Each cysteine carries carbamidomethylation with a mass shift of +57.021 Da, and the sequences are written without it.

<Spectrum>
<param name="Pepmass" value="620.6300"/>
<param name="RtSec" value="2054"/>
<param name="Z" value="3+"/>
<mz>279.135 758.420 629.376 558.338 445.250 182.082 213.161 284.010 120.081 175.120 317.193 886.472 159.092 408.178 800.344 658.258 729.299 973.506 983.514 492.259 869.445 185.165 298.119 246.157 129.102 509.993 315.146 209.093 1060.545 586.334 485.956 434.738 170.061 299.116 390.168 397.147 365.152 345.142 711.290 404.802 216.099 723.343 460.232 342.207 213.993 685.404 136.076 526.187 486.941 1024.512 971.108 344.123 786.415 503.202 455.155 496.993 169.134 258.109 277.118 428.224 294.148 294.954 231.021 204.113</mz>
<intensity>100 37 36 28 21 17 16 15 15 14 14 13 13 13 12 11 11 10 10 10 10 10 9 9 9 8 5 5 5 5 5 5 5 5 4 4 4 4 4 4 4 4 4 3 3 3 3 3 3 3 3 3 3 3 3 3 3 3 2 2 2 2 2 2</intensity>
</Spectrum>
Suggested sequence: WQGGGGDAASSQEALQAAR - almost certain, 99%
Calculated monoisotopic mass: 1858.8558 Da | Precursor error: +6.6 ppm | Bond coverage: 13 of 18 | From protein: Trafficking protein particle complex subunit 11 (TRAPPC11, Q7Z392) | Protein's organism: Homo sapiens | Stretches of unproven order: W1-Q2, G3-D7
Interpreted peaks: 159.092 (immonium W), 175.120 (y1), 216.099 (internal SQ), 246.157 (y2), 258.109 (internal QE), 298.119 (b2-NH3), 315.146 (b2), 317.193 (y3), 345.142 (internal SQE), 428.224 (y4-NH3), 434.738 (y8-H2O^2+), 445.250 (y4), 558.338 (y5), 629.376 (y6), 658.258 (b7), 711.290 (b8-H2O), 729.299 (b8), 758.420 (y7), 800.344 (b9), 869.445 (y8-NH3), 886.472 (y8), 973.506 (y9), 1060.545 (y10)

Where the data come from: Derived from Homo sapiens. The fragments were produced by HCD.